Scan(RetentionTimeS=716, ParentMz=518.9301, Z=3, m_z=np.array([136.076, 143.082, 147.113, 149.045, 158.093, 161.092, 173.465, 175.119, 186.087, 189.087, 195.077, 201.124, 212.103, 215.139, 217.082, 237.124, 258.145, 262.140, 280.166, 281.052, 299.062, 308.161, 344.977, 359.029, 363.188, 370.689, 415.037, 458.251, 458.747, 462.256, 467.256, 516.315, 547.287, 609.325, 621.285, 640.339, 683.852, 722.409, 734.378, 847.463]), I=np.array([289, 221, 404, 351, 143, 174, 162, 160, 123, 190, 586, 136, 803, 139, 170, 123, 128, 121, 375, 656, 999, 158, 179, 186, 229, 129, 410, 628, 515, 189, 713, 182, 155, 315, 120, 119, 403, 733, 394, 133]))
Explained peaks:
147.113: y1+
161.092: a2+
189.087: b2+
258.145: y2-H2O+
547.287: y9++
640.339: y11++
683.852: y12++
734.378: y13++
Best candidate: STSSVHSHLETLEK
Match confidence: very likely
Modified residues: none; Elemental formula: C65H107N19O25; Calculated mass: 1553.7686 Da; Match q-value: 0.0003; Observed mass: 1553.768 Da; Order taken from the database: S4-V5, H6-E13

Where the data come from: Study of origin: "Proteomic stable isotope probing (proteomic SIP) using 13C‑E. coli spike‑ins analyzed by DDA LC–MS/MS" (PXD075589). Digestion was done with trypsin. Data were collected with HCD fragmentation on Orbitrap Fusion.